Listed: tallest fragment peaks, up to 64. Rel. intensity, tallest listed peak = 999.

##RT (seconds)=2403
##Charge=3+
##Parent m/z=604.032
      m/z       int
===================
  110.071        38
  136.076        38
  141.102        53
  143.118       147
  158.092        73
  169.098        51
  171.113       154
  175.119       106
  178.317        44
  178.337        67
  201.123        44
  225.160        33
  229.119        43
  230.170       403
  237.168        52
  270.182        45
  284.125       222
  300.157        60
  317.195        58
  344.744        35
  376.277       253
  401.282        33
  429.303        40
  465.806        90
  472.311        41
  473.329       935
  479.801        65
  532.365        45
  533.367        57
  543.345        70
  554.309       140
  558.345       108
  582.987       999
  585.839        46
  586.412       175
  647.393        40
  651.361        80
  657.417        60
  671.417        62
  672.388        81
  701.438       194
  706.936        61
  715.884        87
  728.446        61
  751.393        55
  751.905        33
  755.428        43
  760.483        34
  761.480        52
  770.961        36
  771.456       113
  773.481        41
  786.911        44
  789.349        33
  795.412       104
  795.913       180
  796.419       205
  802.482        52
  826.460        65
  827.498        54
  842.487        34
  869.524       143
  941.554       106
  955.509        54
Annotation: 473.329 y(2), 230.170 intact tag, 376.277 y(1), 284.125 PAD internal, 701.438 y(4), 586.412 y(3), 171.113 b(2), 143.118 a(2), 869.524 y(6), 558.345 EAK(+229.16) internal, 941.554 b(7), 672.388 EAK(+229.16)N internal, 543.345 AK(+229.16)N internal, 300.157 AVE internal, 657.417 VEAK(+229.16) internal, 237.168 y(2)^2, 270.182 b(3), 770.961 y(10)^2
Top candidate: VAVEAK(+229.16)NPADLPK(+229.16)
Chance of being right: 99%
Modifications: a TMT 6/10/11-plex tag on K6 and a TMT 6/10/11-plex tag on K13
Matched intensity: 46%
Bonds covered: 7 of 12
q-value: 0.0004
Protein's organism: Homo sapiens
Order taken from the database: V1-A2, E4-N7, P8-A9

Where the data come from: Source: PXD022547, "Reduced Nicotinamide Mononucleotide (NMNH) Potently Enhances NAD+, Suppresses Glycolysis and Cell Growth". Source species: Homo sapiens. Sample details: material: cultured cells. enzyme=trypsin. Fragmentation was carried out by HCD, with Orbitrap Fusion Lumos as the instrument.